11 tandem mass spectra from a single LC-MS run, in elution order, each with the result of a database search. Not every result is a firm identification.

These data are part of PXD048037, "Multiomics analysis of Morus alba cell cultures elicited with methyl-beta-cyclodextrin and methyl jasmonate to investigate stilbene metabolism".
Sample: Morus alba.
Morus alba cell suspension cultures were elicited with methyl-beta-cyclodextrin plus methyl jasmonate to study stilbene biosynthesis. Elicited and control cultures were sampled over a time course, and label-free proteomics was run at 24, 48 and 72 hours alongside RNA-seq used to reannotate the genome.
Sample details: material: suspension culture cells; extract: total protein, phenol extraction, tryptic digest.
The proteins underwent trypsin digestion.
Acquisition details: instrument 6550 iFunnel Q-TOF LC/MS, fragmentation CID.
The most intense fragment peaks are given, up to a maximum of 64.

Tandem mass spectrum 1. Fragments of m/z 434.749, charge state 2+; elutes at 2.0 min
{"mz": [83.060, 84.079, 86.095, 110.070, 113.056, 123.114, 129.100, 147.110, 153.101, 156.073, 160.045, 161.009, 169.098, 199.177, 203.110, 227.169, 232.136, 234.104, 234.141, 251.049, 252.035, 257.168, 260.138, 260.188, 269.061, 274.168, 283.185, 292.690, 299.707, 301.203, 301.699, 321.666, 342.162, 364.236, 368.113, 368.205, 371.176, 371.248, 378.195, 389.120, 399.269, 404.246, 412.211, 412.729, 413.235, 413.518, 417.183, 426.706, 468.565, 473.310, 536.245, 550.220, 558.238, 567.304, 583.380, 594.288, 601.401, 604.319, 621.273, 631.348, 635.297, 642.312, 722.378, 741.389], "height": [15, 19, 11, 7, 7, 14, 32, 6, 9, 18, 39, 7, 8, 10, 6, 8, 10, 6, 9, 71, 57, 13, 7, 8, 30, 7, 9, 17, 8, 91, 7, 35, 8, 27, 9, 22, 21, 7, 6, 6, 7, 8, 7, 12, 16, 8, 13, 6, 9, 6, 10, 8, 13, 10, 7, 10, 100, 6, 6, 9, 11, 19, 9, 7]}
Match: LLHDDKK
Probability: 75%
Ion assignments:
mz,ion
321.666,y5++
129.100,y1-H2O
364.236,b3
642.312,y5
86.095,imm L/I
594.288,b5
199.177,a2
722.378,b6
110.070,imm H
147.110,y1

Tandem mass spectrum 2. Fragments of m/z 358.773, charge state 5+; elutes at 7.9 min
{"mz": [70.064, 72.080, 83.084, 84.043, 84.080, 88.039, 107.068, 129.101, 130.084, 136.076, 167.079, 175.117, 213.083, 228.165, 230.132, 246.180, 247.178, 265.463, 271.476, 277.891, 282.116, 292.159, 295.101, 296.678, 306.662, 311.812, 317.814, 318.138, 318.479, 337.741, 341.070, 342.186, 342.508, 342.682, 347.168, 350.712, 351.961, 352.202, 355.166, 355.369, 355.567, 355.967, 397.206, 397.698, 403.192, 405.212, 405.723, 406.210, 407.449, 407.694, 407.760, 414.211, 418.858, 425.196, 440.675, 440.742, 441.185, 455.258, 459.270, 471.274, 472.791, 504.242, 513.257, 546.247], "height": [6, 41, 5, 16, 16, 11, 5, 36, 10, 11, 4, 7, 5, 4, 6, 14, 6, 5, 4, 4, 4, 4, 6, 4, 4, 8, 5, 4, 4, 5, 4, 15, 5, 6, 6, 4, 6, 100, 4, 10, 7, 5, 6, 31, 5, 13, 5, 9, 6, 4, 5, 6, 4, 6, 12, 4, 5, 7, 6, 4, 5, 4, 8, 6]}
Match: YKPESC(cam)DVQAHKGDR
Probability: 98%
Calculated mass: 1788.8213 Da
Residues whose order the peaks leave open: Y1-C6, H11-K12, G13-D14
Ion assignments:
mz,ion
72.080,imm V
397.698,y7-NH3++
84.043,imm E-H2O
84.080,imm K-NH3
342.186,y6++
440.675,b7++
136.076,imm Y
88.039,imm D
355.369,parent-NH3^5
406.210,y7++
513.257,y9++
175.117,y1
355.567,parent-NH3^5 isotope
397.206,y7-H2O++
70.064,imm P
347.168,y3
342.508,y9+++
355.166,parent-H2O^5
306.662,y5++

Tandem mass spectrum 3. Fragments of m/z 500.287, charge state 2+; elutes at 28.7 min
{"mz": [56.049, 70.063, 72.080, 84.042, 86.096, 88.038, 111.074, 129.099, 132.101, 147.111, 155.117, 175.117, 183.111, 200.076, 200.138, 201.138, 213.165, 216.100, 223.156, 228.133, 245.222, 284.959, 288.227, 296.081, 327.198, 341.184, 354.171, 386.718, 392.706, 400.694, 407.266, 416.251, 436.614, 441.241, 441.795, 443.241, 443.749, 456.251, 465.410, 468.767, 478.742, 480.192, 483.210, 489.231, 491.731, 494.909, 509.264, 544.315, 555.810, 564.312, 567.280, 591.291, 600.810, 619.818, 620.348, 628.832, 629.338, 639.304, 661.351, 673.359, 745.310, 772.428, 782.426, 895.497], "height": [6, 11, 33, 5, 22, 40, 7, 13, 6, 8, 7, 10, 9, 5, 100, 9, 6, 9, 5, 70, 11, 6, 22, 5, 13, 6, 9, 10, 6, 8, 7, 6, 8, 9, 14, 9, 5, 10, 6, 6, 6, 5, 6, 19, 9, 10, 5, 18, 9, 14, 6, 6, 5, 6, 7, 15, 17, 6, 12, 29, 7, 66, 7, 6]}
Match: NIVEQAAVR
Probability: 90%
Calculated mass: 998.5509 Da
Residues whose order the peaks leave open: N1-I2, A6-V8
Ion assignments:
mz,ion
200.138,a2
228.133,b2
772.428,y7
72.080,imm V
673.359,y6
86.096,imm L/I
544.315,y5
327.198,b3
456.251,b4
175.117,y1
386.718,y7++
567.280,b5-NH3
416.251,y4

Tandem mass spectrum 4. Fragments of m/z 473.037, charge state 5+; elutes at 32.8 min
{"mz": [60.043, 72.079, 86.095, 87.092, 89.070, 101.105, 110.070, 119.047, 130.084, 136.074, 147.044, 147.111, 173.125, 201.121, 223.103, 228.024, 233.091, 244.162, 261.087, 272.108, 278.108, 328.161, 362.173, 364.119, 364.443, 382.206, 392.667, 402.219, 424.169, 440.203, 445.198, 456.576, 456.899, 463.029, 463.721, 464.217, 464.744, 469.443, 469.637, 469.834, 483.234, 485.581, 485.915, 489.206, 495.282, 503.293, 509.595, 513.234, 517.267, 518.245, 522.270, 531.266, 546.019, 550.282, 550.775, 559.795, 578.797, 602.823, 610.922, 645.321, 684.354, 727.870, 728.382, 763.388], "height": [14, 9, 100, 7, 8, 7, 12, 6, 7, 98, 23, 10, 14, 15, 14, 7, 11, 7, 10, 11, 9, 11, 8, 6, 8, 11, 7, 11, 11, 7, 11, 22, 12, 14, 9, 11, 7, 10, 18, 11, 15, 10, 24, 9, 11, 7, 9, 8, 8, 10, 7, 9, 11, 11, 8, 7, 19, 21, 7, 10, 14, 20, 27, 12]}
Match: YNSKDDLASYSQHPSHVSVVK
Probability: 90%
Calculated mass: 2360.1397 Da
Residues whose order the peaks leave open: Y1-N2, S3-L7, S11-Q12, H13-S18
Ion assignments:
mz,ion
86.095,imm L/I
136.074,imm Y
456.576,y12+++
602.823,y11++
727.870,y13++
469.637,parent-NH3^5
173.125,y3++
684.354,y12++
60.043,imm S
110.070,imm H
763.388,y14++
402.219,y11+++
445.198,b8-H2O++
495.282,y9++
469.834,parent-NH3^5 isotope
261.087,b2-NH3
147.111,y1
485.581,y13+++
278.108,b2
489.206,b9-NH3++
72.079,imm V
130.084,y1-NH3

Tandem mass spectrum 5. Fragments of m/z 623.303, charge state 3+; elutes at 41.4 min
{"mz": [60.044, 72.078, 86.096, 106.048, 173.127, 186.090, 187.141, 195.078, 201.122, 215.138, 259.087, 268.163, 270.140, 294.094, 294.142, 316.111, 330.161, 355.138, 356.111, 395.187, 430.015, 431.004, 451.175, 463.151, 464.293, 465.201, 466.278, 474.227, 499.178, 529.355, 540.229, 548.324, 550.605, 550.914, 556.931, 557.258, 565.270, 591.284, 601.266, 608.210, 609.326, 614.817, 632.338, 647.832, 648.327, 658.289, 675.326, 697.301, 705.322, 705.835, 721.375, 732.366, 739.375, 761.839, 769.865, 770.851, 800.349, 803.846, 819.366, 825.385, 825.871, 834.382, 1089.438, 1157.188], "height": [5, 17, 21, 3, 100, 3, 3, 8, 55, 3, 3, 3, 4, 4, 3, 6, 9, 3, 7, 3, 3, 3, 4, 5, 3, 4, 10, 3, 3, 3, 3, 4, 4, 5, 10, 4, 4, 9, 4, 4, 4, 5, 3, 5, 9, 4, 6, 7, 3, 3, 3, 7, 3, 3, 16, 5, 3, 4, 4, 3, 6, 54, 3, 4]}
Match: SIEEDIAYHATGDYRK
Probability: 90%
Calculated mass: 1866.8748 Da
Residues whose order the peaks leave open: S1-I2, E4-D5, A7-A10, T11-D13, Y14-K16
Ion assignments:
mz,ion
173.127,a2
201.122,b2
834.382,y14++
86.096,imm L/I
769.865,y13++
466.278,y3
330.161,b3
591.284,y10++
825.871,y14-NH3++
647.832,y11++
60.044,a1
565.270,b10++
721.375,y6-H2O
825.385,y14-H2O++
739.375,y6

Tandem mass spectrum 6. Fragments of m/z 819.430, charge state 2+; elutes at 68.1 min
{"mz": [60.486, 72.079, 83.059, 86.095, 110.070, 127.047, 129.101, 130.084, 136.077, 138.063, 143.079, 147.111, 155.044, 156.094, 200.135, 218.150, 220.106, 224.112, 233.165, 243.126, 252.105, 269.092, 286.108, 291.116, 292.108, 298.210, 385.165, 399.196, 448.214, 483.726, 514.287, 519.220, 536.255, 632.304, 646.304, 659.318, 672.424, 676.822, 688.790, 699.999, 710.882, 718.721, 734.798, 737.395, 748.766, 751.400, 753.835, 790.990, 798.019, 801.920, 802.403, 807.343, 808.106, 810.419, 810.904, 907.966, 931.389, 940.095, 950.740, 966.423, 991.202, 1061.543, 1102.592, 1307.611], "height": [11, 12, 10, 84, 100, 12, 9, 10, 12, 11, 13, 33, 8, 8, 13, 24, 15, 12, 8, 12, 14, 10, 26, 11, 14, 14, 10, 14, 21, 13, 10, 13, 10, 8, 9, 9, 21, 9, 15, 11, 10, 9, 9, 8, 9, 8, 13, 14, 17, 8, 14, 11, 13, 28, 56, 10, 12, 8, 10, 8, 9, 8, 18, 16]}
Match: HNGNISLDDVIEIAK
Probability: 90%
Calculated mass: 1636.8420 Da
Residues whose order the peaks leave open: H1-N2, G3-I5, S6-D9, V10-E12
Ion assignments:
mz,ion
110.070,imm H
86.095,imm L/I
810.904,parent-NH3++
147.111,y1
810.419,parent-H2O++
218.150,y2
672.424,y6
1102.592,y10
1307.611,b12
252.105,b2
399.196,NGNI internal
519.220,b5-NH3
72.079,imm V
224.112,a2
291.116,b3-H2O
536.255,b5
130.084,y1-NH3
129.101,y1-H2O
966.423,b9

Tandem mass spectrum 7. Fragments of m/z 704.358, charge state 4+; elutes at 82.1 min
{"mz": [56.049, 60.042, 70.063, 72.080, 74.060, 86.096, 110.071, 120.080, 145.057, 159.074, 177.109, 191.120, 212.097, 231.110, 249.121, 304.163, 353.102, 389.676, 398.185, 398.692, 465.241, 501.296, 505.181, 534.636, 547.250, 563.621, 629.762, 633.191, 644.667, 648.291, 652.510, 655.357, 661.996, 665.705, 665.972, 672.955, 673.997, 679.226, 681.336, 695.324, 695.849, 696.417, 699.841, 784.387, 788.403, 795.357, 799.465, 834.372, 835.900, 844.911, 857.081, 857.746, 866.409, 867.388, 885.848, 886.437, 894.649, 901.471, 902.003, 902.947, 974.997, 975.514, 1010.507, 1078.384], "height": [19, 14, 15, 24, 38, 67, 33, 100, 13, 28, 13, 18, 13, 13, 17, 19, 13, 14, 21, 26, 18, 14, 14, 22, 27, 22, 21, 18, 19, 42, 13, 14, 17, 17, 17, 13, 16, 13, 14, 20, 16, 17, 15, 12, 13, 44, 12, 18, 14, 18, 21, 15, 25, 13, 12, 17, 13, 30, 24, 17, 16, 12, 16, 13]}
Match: TGSMAVLLSHYRPSSTIFAFTNEER
Probability: 90%
Calculated mass: 2813.3807 Da
Residues whose order the peaks leave open: T1-G2, S3-V6, S9-T16, T21-E23, E24-R25
Ion assignments:
mz,ion
120.080,imm F
86.096,imm L/I
795.357,y6
648.291,y5
74.060,a1
110.071,imm H
901.471,b17++
159.074,b2
547.250,b6
866.409,y7
72.080,imm V
563.621,b16+++
398.185,y6++
304.163,y2
844.911,b16++
249.121,FT internal
1010.507,b19++
974.997,b18++
699.841,parent-H2O++++
70.063,imm P
389.676,y6-NH3++
681.336,y17+++
231.110,FT-H2O internal

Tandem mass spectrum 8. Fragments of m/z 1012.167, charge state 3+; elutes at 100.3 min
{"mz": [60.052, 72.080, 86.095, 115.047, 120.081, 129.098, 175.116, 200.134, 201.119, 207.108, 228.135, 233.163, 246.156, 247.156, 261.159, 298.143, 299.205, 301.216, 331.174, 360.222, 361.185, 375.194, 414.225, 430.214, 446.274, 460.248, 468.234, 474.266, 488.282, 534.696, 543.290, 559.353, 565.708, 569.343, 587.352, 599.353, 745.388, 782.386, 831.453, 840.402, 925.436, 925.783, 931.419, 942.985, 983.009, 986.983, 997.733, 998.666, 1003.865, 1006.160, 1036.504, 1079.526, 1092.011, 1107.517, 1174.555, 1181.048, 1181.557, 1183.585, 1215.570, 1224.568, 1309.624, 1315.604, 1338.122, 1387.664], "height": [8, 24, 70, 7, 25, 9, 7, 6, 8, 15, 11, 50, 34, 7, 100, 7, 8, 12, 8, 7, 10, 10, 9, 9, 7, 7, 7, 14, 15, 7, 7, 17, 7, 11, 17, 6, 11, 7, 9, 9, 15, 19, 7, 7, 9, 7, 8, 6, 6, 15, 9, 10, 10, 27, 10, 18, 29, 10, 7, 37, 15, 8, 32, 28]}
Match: LFVGGLSFGTDDQSLKDAFSGFGEVVDAR
Probability: 99%
Calculated mass: 3033.4720 Da
Residues whose order the peaks leave open: L1-F2, G9-A18, S20-F22, G23-V25
Ion assignments:
mz,ion
261.159,b2
86.095,imm L/I
233.163,a2
1224.568,y23++
246.156,y2
1338.122,y26++
1181.557,y22++ isotope
1387.664,y27++
1107.517,y21++
120.081,imm F
72.080,imm V
1181.048,y22++
587.352,b6
1006.160,parent-H2O+++
1309.624,y25++
474.266,b5
228.135,GGL internal
745.388,y7
569.343,b6-H2O
361.185,y3
1183.585,y11
1036.504,y10
446.274,a5
460.248,y4
175.116,y1
360.222,b3
1215.570,y23-H2O++

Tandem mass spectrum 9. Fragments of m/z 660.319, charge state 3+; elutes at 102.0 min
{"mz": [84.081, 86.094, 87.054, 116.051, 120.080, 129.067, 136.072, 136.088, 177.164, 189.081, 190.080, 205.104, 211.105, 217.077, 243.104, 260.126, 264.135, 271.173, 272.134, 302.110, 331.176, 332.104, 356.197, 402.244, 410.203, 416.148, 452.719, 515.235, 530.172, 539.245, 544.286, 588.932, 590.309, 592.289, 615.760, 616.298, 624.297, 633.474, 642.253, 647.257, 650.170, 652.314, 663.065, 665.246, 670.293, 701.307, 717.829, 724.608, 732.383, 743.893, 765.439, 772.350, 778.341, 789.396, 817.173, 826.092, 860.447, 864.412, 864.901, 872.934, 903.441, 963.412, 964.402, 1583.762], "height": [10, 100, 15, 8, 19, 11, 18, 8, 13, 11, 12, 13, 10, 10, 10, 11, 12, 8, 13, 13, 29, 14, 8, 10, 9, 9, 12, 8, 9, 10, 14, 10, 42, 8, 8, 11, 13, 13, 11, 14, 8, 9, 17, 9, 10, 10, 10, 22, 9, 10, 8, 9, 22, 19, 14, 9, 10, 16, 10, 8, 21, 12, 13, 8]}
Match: SEDWFLNALNGAAGMLNR
Probability: 99%
Calculated mass: 1977.9367 Da
Residues whose order the peaks leave open: S1-D3, W4-F5, G14-M15, L16-R18
Ion assignments:
mz,ion
86.094,imm L/I
590.309,y5
331.176,y6++
778.341,b6
903.441,y9
120.080,imm F
789.396,y8
87.054,imm N
544.286,y11++
332.104,b3
647.257,b5-H2O
302.110,DW internal
272.134,y2-NH3
963.412,b8
402.244,y3
732.383,y7
665.246,b5
872.934,y16-H2O++

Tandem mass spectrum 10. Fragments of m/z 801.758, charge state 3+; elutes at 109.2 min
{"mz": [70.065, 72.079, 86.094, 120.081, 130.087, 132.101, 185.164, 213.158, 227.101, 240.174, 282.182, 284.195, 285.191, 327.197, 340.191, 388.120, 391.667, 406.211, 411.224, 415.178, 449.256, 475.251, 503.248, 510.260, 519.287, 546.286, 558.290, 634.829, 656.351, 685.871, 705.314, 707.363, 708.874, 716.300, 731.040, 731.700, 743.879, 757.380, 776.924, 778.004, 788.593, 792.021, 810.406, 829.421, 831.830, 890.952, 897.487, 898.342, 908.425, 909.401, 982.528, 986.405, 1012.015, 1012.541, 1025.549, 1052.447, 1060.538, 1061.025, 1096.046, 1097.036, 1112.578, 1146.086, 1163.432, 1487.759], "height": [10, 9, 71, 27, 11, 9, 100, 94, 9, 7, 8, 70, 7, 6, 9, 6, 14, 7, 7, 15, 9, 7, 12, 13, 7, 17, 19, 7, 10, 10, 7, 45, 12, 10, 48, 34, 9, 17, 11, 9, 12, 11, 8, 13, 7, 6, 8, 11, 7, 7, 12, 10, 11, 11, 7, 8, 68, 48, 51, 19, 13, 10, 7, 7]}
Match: IVAPELYMAFGVSGAIQHLAGMK
Probability: 90%
Calculated mass: 2402.2490 Da
Residues whose order the peaks leave open: I1-V2, E5-L6, Y7-M8, A9-F10, G11-V12, G14-A15, I16-Q17, A20-K23
Ion assignments:
mz,ion
185.164,a2
213.158,b2
86.094,imm L/I
284.195,b3
1060.538,y20++
1096.046,y21++
731.040,y21+++
120.081,imm F
1112.578,y11
503.248,PELY internal
1012.015,y19++
130.087,y1-NH3
70.065,imm P
656.351,y6
743.879,y15++
227.101,PE internal
449.256,y8++
72.079,imm V
897.487,y8
634.829,y13++
406.211,y4
411.224,APEL internal
1025.549,y10
519.287,y5
890.952,y17++

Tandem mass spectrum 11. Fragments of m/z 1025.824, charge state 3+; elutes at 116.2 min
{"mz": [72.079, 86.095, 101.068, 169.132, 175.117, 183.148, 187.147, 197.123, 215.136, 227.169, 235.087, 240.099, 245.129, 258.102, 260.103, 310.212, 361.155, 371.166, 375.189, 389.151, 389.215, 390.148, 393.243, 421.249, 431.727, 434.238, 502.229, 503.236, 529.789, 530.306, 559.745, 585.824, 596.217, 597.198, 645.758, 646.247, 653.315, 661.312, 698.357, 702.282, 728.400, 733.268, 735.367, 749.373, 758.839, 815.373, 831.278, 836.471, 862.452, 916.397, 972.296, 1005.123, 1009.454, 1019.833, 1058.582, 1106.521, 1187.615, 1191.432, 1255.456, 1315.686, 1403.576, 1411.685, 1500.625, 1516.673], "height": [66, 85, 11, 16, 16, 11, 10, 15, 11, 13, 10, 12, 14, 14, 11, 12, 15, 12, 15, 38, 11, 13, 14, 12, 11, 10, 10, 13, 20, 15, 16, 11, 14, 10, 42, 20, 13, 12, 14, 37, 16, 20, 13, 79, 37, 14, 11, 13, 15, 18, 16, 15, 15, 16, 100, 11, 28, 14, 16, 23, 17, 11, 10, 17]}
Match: TLC(cam)EDNDPMDVLIIMQEPVLPGC(cam)FLR
Probability: 90%
Calculated mass: 3074.4585 Da
Residues whose order the peaks leave open: T1-L2, C3-N6, D7-D10, V11-L12, I14-M15, P18-V19, P21-L25
Ion assignments:
mz,ion
1058.582,y9
86.095,imm L/I
749.373,y6
72.079,imm V
1187.615,y10
1315.686,y11
733.268,b6
529.789,y9++
1403.576,b12
1516.673,b13
1019.833,parent-H2O+++
175.117,y1
197.123,b2-H2O
862.452,y7
375.189,y6++
245.129,IM internal
1191.432,b10
310.212,PVL internal
431.727,y7++
831.278,b7-NH3
215.136,b2
260.103,MQ internal
187.147,a2
502.229,IMQE internal